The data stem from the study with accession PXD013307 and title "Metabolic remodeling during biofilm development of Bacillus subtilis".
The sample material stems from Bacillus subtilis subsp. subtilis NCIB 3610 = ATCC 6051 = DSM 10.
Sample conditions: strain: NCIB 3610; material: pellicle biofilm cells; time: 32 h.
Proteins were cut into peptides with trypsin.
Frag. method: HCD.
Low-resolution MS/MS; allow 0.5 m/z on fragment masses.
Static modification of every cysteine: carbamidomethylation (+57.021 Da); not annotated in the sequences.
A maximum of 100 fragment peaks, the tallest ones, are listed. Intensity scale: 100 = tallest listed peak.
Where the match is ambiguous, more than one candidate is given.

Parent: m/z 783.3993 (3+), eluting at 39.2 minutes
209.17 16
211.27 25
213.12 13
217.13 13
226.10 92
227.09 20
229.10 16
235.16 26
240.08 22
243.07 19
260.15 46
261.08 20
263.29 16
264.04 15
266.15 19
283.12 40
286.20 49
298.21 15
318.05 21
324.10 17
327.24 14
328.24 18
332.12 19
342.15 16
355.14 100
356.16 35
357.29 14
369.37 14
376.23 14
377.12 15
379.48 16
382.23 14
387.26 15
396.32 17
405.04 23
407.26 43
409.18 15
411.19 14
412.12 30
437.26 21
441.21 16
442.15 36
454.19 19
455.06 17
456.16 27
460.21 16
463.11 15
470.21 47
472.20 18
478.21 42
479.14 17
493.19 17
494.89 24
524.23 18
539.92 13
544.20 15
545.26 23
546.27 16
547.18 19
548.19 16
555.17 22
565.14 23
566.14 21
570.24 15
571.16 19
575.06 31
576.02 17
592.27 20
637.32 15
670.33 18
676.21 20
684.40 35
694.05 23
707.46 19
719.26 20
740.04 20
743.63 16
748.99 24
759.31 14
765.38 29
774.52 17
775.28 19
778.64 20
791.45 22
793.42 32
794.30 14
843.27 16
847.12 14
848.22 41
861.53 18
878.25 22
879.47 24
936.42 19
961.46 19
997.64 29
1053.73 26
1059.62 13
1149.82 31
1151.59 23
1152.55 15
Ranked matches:
1) PKEPTTHQYDTDAATTIAFLK	very high, 99%
PTMs: none
Intensity explained: 28%
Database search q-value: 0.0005
Source protein: Xylose isomerase (xylA, P0CI80)
Residues whose order the peaks leave open: P1-K2, P4-T6, Q8-D10, T11-D12, L20-K21
What each peak is: b2 226.10, y2 260.15, b3 355.14, b3 isotope 356.16, b7^2 396.32, y3 407.26, y4-H2O or b8^2 460.21, y4 478.21, y4 isotope 479.14, b6-NH3 637.32, b12^2 707.46, b7 791.45, y7 793.42, y7 isotope 794.30, y15^2 848.22, b16^2 879.47, y18^2 997.64, y11 1151.59, y11 isotope 1152.55